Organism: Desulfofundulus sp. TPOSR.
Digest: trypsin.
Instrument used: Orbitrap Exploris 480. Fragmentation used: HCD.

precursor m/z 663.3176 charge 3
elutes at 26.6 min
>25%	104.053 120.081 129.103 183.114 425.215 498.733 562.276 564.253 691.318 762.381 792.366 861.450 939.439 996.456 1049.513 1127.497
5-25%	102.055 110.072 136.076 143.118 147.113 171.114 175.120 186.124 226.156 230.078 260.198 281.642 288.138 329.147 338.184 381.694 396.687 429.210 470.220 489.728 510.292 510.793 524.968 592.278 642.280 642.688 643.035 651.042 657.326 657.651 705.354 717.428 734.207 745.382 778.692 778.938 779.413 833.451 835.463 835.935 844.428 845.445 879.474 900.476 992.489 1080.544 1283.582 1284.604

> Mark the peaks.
{"imm. E": 102.055, "imm. M": 104.053, "imm. H": 110.072, "imm. F": 120.081, "imm. Y": 136.076, "internal-LG-CO": 143.118, "internal-LG": 171.114, "y1": 175.120, "b2": 186.124, "y4(2+)": 281.642, "internal-GVM": 288.138, "y2": 338.184, "b7(2+)": 381.694, "y6(2+)": 396.687, "y3": 425.215, "b4": 429.210, "y7(2+)": 470.220, "y8-H2O(2+)": 489.728, "y8(2+)": 498.733, "y4": 562.276, "y9(2+)": 564.253, "b5": 592.278, "y5": 691.318, "b6": 705.354, "b7": 762.381, "y6": 792.366, "a8": 833.451, "b8-NH3": 844.428, "b8": 861.450, "y7": 939.439, "b9": 992.489, "y8": 996.456, "b10": 1049.513, "y9": 1127.497, "y11": 1283.582}

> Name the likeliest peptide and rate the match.
#1 KGNEYLGVMGFTEHSYR (confidence 99%)

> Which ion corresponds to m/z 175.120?
The ion y1 accounts for m/z 175.120: the last residue (R), charge 1+.

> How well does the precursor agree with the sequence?
The computed m/z is 663.3159; the error is therefore +2.6 ppm.

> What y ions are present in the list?
y1, y2, y3, y4, y5, y6, y7, y8, y9 and y11.